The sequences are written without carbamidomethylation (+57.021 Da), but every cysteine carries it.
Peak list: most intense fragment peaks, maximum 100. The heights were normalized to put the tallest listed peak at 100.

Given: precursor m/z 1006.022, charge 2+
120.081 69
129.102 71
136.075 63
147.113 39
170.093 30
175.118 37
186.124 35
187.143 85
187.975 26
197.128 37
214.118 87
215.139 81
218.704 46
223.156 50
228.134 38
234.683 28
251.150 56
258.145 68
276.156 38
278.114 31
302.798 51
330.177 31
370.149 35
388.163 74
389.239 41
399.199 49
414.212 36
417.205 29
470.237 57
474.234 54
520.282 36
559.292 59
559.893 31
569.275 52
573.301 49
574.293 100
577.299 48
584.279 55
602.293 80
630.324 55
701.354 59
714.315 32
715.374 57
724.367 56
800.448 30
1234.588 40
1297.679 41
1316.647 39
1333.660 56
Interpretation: TISYHLPVYNVFGMIEK
ID confidence: confident
Modifications: none
Elemental formula: C95H143N21O25S
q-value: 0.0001
Source protein: Curved DNA-binding protein (cbpA, B4ET68)
Taxon: Proteus mirabilis
Order not shown by the fragments: T1-I2, S3-H5, P7-V11
Annotated peaks: 120.081 Imm-F, 129.102 y1-H2O, 136.075 Imm-Y, 147.113 y1, 187.143 a2, 197.128 b2-H2O, 215.139 b2, 258.145 y2-H2O, 276.156 y2, 370.149 int(SYH-H2O), 388.163 int(SYH), 389.239 y3, 414.212 int(YHL), 474.234 int(PVYN), 520.282 y4, 559.292 y5-H2O, 573.301 int(PVYNV), 577.299 y5, 584.279 b5-H2O, 602.293 b5, 715.374 b6, 724.367 y6

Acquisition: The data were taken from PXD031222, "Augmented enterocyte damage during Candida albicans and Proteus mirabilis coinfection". The study's record names Candida albicans and Proteus mirabilis HI4320. Sample details: strain: HI4320; medium: KBM cell culture medium; treatment: none (unconditioned medium); time: 5 h. Digestion enzyme: trypsin. MS used: Q Exactive HF.